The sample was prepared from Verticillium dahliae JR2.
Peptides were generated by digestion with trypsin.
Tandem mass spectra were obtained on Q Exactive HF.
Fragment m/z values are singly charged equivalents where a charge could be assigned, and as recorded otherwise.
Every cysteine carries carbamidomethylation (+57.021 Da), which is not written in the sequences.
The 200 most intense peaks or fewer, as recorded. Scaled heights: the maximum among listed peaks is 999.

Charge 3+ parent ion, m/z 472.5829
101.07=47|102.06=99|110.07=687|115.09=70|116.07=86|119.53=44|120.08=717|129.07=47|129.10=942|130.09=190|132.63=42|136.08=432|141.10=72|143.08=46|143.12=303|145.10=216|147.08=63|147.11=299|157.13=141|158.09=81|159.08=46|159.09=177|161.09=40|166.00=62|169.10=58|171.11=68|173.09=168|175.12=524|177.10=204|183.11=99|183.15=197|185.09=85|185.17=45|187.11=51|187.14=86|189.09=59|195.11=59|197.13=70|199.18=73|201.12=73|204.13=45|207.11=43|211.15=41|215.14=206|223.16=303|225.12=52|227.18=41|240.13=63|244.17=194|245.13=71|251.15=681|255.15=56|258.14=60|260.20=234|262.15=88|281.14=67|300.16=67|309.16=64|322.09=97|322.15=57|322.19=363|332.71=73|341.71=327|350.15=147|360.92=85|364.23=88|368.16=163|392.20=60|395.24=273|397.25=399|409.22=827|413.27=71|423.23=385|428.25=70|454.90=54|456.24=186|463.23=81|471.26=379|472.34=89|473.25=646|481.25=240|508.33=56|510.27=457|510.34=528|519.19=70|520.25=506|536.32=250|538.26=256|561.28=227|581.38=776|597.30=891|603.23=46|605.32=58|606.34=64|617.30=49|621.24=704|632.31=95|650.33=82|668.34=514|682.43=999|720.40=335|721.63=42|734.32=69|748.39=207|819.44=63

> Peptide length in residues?
The peptide has 13 residues.

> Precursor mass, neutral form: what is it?
In daltons, 1414.727, from (m/z − 1.00728) × 3.

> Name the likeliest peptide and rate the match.
ETHLGPLASTFSR 99%

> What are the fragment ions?
102.06 a1, 110.07 immonium H, 120.08 immonium F, 158.09 y1-17, 175.12 y1, 245.13 y2-17, 262.15 y2, 309.16 b6-18(2+), 350.15 b3-18, 368.16 b3, 392.20 y3-17, 409.22 y3, 463.23 b4-18, 510.27 y4, 520.25 b5-18, 538.26 b5, 597.30 y5, 617.30 b6-18, 650.33 y6-18, 668.34 y6, 720.40 a7, 748.39 b7, 819.44 b8

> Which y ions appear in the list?
y1, y2, y3, y4, y5 and y6.